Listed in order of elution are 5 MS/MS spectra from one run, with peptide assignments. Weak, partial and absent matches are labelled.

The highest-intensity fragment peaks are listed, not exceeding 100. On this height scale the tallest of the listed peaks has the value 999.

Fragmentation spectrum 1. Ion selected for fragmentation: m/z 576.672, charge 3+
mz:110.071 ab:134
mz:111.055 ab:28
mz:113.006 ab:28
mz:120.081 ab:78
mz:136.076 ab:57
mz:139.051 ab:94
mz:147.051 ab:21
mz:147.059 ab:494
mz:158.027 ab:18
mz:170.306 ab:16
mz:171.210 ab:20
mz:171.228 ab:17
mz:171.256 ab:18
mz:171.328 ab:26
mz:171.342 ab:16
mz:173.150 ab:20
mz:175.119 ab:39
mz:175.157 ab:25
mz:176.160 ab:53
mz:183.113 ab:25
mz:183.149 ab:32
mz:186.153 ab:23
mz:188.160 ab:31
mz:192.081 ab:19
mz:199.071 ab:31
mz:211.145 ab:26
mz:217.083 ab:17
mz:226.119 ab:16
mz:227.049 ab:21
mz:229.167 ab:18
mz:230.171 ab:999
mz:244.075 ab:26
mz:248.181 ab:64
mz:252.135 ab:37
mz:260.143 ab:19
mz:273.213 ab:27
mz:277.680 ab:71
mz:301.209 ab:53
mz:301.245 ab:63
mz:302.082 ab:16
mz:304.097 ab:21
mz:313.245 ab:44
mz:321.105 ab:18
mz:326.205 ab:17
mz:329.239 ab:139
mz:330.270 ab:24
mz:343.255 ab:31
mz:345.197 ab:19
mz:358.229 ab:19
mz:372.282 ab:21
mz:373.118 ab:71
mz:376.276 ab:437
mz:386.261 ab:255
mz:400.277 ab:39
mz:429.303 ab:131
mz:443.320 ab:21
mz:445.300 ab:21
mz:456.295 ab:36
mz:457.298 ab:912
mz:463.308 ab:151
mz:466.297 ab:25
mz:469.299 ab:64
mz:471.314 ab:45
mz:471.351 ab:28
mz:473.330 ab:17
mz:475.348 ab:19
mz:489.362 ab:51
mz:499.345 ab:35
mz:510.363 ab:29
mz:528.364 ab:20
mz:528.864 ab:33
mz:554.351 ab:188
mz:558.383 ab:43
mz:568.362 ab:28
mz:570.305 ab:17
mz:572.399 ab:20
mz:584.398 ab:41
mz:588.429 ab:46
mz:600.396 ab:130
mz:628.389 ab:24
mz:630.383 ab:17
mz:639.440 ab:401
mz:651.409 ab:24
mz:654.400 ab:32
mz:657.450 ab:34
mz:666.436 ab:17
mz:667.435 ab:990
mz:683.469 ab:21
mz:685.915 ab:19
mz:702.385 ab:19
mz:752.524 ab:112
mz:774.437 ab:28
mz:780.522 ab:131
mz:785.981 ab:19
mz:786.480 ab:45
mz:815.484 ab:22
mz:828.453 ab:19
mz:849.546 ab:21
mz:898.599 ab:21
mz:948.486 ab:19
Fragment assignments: tag ion (230.171); b5 (667.435); b3 (457.298); y1 (376.276); a5 (639.440); b2 (386.261); b4 (554.351); b1 (329.239); a3 (429.303); b6 (780.522); y3 (600.396); a6 (752.524); a1 (301.245); y2 (489.362); internal PL-CO (183.149); y2-H2O (471.351); y4 (774.437); internal PL (211.145); y5 (948.486); internal GAP (226.119)
Plausible peptides:
1. [+229.1629]-VGAPLIC[+71.0371]C[+71.0371]E[-18.0106]IK[+229.1629] 40%

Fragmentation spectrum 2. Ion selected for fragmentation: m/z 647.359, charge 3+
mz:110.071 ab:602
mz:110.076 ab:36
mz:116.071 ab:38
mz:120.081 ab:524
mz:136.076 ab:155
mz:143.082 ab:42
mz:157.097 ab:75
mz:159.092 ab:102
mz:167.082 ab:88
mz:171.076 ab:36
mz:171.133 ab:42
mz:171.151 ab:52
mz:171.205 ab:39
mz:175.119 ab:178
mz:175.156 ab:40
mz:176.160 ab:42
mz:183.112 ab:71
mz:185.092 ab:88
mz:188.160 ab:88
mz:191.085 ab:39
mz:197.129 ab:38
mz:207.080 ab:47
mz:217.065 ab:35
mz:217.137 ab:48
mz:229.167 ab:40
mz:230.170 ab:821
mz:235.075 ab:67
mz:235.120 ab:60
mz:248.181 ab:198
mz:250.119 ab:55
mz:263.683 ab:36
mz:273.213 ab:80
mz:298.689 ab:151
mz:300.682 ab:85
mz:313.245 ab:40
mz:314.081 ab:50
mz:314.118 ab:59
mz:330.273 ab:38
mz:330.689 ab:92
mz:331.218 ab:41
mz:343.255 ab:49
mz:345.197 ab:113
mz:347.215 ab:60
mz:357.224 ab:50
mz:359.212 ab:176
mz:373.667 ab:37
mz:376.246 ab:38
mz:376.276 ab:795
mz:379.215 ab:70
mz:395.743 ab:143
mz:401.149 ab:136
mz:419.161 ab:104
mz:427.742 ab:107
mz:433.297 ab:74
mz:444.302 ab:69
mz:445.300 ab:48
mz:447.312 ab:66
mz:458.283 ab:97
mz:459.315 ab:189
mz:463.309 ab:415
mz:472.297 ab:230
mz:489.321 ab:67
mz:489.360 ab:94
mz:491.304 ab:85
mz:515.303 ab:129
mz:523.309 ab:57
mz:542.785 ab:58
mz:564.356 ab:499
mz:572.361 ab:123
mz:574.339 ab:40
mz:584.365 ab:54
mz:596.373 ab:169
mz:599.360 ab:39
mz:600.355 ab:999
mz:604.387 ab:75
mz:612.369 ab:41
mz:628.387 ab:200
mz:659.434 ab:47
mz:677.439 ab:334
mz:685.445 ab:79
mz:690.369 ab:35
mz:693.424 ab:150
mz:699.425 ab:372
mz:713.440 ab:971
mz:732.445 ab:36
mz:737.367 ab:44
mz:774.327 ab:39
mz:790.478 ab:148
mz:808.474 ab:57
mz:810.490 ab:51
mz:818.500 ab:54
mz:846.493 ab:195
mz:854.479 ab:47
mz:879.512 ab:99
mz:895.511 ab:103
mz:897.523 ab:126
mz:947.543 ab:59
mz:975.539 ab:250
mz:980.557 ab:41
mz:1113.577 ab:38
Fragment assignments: b3 (600.355); b4 (713.440); tag ion (230.170); y1 (376.276); y3 (564.356); y2 (463.309); y4 (677.439); b2 (472.297); b1 (359.212); y5-H2O++ (395.743); b6 (897.523); a3 (572.361); internal PSM(+15.99)S (419.161); y6 (895.511); b6-H2O (879.512); internal PS-H2O (167.082); internal PS (185.092); a4 (685.445); internal PS-CO (157.097); a2 (444.302); internal SM(+15.99) (235.075); y5 (808.474); b5 (810.490); y2-H2O (445.300); internal SM(+15.99)-CO (207.080); y4-H2O (659.434); b7-CH4SO (980.557); a1 (331.218); b8-H2O (1113.577); internal SM(+15.99)-H2O (217.065)
Plausible peptides:
1. (+229.16)-ELQLPSM(+15.99)SMLTSK(+229.16) with an M+1 precursor 99%
Elemental formula: C78[13C]8H149N17[15N]2O26S2
Organism: Homo sapiens

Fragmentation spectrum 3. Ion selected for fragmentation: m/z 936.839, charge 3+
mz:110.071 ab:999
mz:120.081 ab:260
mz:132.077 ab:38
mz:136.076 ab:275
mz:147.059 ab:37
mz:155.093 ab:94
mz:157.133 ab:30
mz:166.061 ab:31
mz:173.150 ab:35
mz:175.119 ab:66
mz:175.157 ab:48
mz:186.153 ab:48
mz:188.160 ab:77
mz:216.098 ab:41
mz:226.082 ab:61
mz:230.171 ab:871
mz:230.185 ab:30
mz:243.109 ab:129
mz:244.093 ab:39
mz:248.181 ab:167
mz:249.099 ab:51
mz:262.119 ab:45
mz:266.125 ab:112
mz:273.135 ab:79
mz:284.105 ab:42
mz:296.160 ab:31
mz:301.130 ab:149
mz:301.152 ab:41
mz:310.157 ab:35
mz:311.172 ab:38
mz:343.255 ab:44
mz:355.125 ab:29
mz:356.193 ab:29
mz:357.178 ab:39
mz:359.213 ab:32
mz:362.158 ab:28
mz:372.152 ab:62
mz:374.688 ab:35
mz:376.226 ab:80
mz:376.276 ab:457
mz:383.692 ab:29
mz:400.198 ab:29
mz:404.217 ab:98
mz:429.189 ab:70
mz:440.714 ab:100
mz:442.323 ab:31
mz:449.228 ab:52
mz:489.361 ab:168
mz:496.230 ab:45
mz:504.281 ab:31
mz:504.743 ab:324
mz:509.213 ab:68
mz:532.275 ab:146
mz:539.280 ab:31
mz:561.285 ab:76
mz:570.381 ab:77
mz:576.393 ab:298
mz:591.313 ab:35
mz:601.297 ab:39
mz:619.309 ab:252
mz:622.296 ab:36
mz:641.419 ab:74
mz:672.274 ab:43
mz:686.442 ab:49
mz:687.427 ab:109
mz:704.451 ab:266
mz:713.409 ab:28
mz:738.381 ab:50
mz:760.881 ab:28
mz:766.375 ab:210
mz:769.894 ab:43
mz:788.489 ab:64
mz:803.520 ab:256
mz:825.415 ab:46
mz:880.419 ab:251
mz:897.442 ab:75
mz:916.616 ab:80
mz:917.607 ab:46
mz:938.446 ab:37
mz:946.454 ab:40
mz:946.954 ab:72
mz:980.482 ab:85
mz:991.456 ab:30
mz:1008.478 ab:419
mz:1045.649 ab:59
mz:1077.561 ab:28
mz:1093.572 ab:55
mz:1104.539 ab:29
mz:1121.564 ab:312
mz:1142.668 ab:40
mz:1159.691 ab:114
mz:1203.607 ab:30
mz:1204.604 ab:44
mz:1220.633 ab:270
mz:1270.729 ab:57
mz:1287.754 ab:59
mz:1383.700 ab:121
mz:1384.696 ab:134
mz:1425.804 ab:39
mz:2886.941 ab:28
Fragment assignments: immonium H (110.071); tag ion (230.171); y1 (376.276); b6 (1008.478); b7 (1121.564); y3 (576.393); immonium Y (136.076); b8 (1220.633); y4 (704.451); immonium F (120.081); y5 (803.520); b3 (619.309); b5 (880.419); b4 (766.375); y2 (489.361); internal YH (301.130); b2 (532.275); b9 M+1 (1384.696); internal NQ (243.109); b9 (1383.700); y8 (1159.691); internal HQ (266.125); y4-NH3 (687.427); b1 (404.217); a6 (980.482); a1 (376.226); internal YH-CO (273.135); b13++ M+1 (946.954); internal YHQ (429.189); internal HQNE (509.213); internal QNE (372.152); internal NE-H2O (226.082); y7 (1045.649); y9 (1287.754); y9-NH3 (1270.729); a7 (1093.572); a4 (738.381); y4-H2O (686.442); internal FN (262.119); b8-NH3 M+1 (1204.604); internal QS (216.098); y8-NH3 (1142.668); b13++ (946.454); internal NEI (357.178); internal NE (244.093); b3-H2O (601.297); a3 (591.313); a2 (504.281); b6-NH3 (991.456); b8-NH3 (1203.607); b7-NH3 (1104.539); internal VYH (400.198); internal NQL (356.193); b10++ (760.881)
Plausible peptides:
1. [+229.1629]-C[+71.0371]QSFNQLVYHQNEIVQSLK[+229.1629] with an M+1 precursor 90%
Organism: Homo sapiens

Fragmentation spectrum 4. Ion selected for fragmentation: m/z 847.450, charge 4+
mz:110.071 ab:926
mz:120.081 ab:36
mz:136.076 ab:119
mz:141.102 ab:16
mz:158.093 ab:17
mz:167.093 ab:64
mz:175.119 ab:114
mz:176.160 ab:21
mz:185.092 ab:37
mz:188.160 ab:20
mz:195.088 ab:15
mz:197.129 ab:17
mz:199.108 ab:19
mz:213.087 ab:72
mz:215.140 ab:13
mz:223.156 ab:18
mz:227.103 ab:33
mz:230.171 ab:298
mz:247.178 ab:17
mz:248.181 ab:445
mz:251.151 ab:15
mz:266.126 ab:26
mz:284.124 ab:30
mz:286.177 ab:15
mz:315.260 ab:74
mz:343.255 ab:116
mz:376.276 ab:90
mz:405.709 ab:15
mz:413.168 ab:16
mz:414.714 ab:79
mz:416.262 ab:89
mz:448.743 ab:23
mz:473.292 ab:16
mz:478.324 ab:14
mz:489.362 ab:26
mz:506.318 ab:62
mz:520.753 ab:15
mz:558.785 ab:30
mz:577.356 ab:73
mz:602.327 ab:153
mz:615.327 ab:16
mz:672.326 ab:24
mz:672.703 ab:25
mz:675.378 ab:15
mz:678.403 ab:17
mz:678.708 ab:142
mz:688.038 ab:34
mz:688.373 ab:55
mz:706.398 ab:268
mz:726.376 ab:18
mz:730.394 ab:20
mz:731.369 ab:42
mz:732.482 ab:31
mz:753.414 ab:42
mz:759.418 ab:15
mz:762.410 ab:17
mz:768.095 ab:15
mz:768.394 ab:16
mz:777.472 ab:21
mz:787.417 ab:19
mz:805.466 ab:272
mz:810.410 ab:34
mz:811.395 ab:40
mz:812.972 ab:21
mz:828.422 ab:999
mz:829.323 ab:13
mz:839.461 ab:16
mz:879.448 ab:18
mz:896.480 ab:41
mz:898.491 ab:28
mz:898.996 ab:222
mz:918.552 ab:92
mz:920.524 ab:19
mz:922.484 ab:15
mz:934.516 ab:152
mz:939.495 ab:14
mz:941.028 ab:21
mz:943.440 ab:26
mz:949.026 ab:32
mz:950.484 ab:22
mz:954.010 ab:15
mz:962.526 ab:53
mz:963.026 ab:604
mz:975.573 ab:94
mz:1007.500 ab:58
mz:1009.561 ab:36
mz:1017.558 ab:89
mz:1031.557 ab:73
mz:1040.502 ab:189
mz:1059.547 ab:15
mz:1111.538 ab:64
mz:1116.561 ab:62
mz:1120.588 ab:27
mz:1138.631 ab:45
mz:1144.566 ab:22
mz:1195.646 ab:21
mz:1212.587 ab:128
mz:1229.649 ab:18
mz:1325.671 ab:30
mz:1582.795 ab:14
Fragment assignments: y8 (828.422); immonium H (110.071); tag ion (230.171); y10 (1040.502); y6 (602.327); y12 (1212.587); immonium Y (136.076); y1 (175.119); y4 (416.262); y8++ (414.714); y11 (1111.538); y7 (731.369); y8-NH3 (811.395); y8-H2O (810.410); y13 (1325.671); internal APD (284.124); internal AGH (266.126); y9 (943.440); y1-NH3 (158.093); internal PEGE (413.168); internal ITA (286.177); y8-H2O++ (405.709); y10++ (520.753)
Plausible peptides:
1. (+229.16)-ARIYAEVLGYGLSGDAGHITAPDPEGEGALR with an M+2 precursor 90%
Elemental formula: C146[13C]4H235N40[15N]O48
Organism: Homo sapiens

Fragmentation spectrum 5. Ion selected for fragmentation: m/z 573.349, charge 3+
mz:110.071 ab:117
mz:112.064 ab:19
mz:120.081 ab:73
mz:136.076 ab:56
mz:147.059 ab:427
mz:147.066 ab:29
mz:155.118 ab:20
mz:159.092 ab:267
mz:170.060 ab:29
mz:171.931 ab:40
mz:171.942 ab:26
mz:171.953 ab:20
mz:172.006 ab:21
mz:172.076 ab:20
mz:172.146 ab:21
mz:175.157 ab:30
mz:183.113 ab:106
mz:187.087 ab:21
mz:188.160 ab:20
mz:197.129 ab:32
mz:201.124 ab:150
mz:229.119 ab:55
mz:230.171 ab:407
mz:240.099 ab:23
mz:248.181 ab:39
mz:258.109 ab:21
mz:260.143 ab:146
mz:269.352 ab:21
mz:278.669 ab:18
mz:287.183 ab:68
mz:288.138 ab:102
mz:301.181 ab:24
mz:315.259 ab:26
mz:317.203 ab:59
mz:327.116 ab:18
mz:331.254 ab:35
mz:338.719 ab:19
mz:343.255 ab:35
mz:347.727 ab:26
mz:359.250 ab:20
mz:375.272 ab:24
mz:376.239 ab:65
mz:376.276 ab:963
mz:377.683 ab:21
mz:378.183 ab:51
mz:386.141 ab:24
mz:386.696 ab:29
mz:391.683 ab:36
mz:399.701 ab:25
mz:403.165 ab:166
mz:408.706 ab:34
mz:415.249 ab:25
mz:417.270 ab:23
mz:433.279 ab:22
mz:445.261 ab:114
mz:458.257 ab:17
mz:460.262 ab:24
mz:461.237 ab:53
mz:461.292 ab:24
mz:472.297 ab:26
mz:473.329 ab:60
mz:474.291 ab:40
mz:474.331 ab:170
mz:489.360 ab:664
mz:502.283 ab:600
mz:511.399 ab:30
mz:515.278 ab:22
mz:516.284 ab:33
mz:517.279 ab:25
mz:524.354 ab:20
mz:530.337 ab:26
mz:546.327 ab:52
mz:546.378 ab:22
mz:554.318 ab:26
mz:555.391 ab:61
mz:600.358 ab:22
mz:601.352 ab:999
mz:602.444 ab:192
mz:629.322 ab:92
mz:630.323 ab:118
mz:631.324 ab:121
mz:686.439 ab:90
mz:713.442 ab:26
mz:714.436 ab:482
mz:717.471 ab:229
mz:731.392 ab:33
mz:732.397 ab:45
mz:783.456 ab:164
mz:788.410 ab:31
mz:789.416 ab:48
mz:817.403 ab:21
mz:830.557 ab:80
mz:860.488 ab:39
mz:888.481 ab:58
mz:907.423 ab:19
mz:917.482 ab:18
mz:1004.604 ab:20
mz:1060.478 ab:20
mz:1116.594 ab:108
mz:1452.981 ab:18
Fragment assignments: b4 (601.352); y1 (376.276); y2 (489.360); b3 (502.283); b5 (714.436); tag ion (230.171); y4 (717.471); y3 (602.444); internal C[+71.0371]LD (403.165); internal LD-CO (201.124); internal IC[+71.0371]-CO (260.143); b2 (445.261); b8 (1116.594); internal IC[+71.0371] (288.138); a5 (686.439); y5 (830.557); b1 (317.203); b6 (888.481); internal LD (229.119); a3 (474.291); a6 (860.488); a2 (417.270); y1-NH3 (359.250); y6 (1004.604)
Plausible peptides:
1. [+229.1629]-SQGVIC[+71.0371]LDILK[+229.1629] 90%

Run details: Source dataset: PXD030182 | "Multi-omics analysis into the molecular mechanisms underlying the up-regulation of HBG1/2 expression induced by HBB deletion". Organism of origin: Homo sapiens. Sample details: strain: HUDEP2; material: cells; mixed conditions: wild type and HBB knockout. Digestion: trypsin. Instrument used: LTQ Orbitrap. Fragmentation used: HCD.